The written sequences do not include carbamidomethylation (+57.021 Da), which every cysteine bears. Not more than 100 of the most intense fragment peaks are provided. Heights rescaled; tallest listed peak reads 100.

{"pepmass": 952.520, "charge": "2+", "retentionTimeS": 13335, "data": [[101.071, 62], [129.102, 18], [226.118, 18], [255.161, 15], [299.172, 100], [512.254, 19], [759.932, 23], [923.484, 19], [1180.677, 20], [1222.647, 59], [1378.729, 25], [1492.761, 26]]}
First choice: LGQINGVDALLQAVAMYK (fairly confident, 90%)
Modifications: none | Elemental formula: C85H142N22O25S | Bonds covered: 6 of 17 | Protein: Beta-catenin-like protein (SHCRBa_008_B11_F_150, A0A059Q2T1) | Precursor neutral mass: 1903.025 Da | Order not shown by the fragments: L1-Q3, G6-V7, D8-L10, L11-V14, A15-K18
Fragment ions: 101.071 Imm-Q | 129.102 y1-H2O | 299.172 b3 | 512.254 y4 | 923.484 y8 | 1222.647 y11 | 1378.729 y13 | 1492.761 y14

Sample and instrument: Proteolysis was carried out with trypsin. Analysis was carried out on Q Exactive.